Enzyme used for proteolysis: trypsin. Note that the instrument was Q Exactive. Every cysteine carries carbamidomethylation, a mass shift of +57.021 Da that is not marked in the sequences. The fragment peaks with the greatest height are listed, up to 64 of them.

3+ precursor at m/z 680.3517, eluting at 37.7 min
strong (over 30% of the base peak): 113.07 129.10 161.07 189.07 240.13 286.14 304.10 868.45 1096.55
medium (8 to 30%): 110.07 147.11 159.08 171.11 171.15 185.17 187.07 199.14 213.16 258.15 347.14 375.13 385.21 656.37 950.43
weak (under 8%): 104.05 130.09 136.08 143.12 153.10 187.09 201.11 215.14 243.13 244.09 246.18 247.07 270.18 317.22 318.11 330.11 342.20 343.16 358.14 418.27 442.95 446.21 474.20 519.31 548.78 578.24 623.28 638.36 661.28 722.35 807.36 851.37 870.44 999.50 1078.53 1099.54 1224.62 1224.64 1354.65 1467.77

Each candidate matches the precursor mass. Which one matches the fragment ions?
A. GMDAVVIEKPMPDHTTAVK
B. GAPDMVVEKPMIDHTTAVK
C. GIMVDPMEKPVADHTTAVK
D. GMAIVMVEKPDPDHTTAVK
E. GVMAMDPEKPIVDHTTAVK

Candidate A. The matched b and y ions number 15 for A, 6 for B, 7 for C, 8 for D and 6 for E.

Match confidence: 0.99
Annotation: 129.10 (y(1)-H2O) | 1096.55 (y(10)) | 304.10 (b(3)) | 240.13 (internal EK-H2O) | 161.07 (a(2)) | 868.45 (y(8)) | 189.07 (b(2)) | 286.14 (internal DAV) | 185.17 (internal VI-CO) | 187.07 (internal DA) | 656.37 (y(6)) | 375.13 (b(4)) | 213.16 (internal VI) | 147.11 (y(1)) | 385.21 (internal DAVV) | 199.14 (internal VV) | 171.11 (internal AV) | 171.15 (internal VV-CO) | 159.08 (internal DA-CO) | 347.14 (a(4)) | 258.15 (internal EK) | 110.07 (imm. H) | 418.27 (y(4)) | 104.05 (imm. M) | 247.07 (internal MD) | 1078.53 (y(10)-H2O) | 1224.64 (y(11)) | 130.09 (y(1)-NH3) | 270.18 (internal AVV) | 243.13 (internal IE) | 143.12 (internal AV-CO) | 623.28 (internal PDHTTA) | 638.36 (y(6)-H2O) | 578.24 (internal PMPDH) | 318.11 (internal MDA) | 548.78 (y(10)^2) | 474.20 (b(5)) | 246.18 (y(2)) | 342.20 (internal VIE) | 446.21 (a(5)) | 519.31 (y(5)) | 999.50 (y(9)) | 317.22 (y(3)) | 215.14 (internal IE-CO)